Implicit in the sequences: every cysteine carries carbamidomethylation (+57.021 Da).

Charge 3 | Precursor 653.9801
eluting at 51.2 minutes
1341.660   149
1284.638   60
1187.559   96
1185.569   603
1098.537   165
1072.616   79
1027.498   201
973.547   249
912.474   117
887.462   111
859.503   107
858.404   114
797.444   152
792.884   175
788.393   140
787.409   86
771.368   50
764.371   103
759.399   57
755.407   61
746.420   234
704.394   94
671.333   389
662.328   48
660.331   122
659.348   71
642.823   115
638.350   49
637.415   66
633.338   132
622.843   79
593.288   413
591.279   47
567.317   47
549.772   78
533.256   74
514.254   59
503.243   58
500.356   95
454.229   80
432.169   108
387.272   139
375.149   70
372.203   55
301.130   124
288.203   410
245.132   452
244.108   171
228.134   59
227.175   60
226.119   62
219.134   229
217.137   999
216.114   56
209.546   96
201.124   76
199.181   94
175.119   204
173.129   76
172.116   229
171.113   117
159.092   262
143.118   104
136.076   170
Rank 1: MLMGWGVSADDCHLVLR (prob. 99%)
PTMs: only the fixed ones
Elemental formula: C84H134N24O24S3
Monoisotopic mass: 1958.9165 Da
Cleavages seen: 15 of 16
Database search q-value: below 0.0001
Organism: Cupriavidus necator
Measured neutral mass: 1958.918 Da
Peak labels: {"a2": 217.137, "y10": 1185.569, "b2": 245.132, "y10 2+": 593.288, "y2": 288.203, "y12 2+": 671.333, "immonium W": 159.092, "y1": 175.119, "y8": 1027.498, "y14 2+": 792.884, "GW internal": 244.108, "y9": 1098.537, "y6": 797.444, "y12": 1341.660, "y3": 387.272, "GWG internal": 301.130, "y7": 912.474, "y11 2+": 642.823, "y15 2+": 858.404, "MGWG internal": 432.169, "y13 2+": 764.371, "y4": 500.356, "y9 2+": 549.772, "MGW internal": 375.149, "y5": 637.415, "y11": 1284.638, "y8 2+": 514.254, "GW-CO internal": 216.114, "y12-H2O 2+": 662.328}

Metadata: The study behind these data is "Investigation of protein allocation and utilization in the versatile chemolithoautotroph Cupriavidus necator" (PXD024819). Material from Cupriavidus necator H16 was analysed. Recorded for this sample: strain: H16 (DSM 428); genome: GCA_000009285.2; material: whole cells; setting: chemostat steady state; medium: minimal medium, ammonium limitation (fructose carbon source); dilution rate: 0.20 per hour. The proteins had been digested by trypsin. MS2 spectra: HCD, acquired on Q Exactive HF.